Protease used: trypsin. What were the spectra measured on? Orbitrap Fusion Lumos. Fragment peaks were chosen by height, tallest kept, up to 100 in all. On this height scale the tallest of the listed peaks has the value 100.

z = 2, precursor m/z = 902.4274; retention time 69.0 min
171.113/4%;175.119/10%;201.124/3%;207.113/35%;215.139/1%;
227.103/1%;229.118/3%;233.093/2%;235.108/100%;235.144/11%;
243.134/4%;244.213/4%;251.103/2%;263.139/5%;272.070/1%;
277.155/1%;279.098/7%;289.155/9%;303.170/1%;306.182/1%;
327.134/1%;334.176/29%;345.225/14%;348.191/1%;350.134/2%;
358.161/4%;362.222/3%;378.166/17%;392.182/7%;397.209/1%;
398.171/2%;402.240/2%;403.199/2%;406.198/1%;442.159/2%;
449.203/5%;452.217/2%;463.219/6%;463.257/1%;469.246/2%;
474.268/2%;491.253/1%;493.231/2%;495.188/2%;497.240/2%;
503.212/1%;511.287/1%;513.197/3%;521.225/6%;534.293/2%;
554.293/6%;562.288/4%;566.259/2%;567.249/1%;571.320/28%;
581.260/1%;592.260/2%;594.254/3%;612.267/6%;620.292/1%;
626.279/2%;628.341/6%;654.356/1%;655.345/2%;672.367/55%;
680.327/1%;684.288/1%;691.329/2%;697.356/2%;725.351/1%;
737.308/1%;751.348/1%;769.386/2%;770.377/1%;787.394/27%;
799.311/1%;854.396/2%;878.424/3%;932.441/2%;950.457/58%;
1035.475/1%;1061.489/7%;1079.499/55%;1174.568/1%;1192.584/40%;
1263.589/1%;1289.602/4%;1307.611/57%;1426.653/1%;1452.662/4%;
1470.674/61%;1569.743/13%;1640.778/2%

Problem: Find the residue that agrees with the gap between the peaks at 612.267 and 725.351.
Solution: It works out to 113.084, which fits leucine or isoleucine (L/I) (residue mass 113.084).

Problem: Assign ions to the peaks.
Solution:
- y1, 175.119
- y3, 345.225
- y4, 474.268
- y5, 571.320
- y6, 672.367
- y7, 787.394
- y8, 950.457
- y9, 1079.499
- y10, 1192.584
- y11, 1307.611
- y12, 1470.674
- y13, 1569.743
- y14, 1640.778
- b2, 235.108
- b3, 334.176
- b4, 497.240
- b5, 612.267
- b6, 725.351
- b7, 854.396
- y5-NH3, 554.293
- y6-H2O, 654.356
- y6-NH3, 655.345
- y7-H2O, 769.386
- y8-H2O, 932.441
- y9-H2O, 1061.489
- y10-H2O, 1174.568
- y11-H2O, 1289.602
- y12-H2O, 1452.662
- b5-H2O, 594.254
- a2, 207.113
- a3, 306.182
- a4, 469.246
- a6, 697.356
- AV internal, 171.113
- DL-CO internal, 201.124
- LE-CO internal, 215.139
- PE internal, 227.103
- DL internal, 229.118
- VY-CO internal, 235.144
- LE internal, 243.134
- YD-CO internal, 251.103
- VY internal, 263.139
- YD internal, 279.098
- DLE internal, 358.161
- VYD internal, 378.166
- YDL internal, 392.182
- PEGL internal, 397.209
- LEY internal, 406.198
- AVYD internal, 449.203
- VYDL internal, 491.253
- YDLE internal, 521.225

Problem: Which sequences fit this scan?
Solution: YAVYDLEYDTPEGLR
P(correct): 99%

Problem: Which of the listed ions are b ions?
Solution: b2, b3, b4, b5, b6 and b7.

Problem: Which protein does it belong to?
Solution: Actophorin (ACTO, C4LVG4), residues 63 to 77.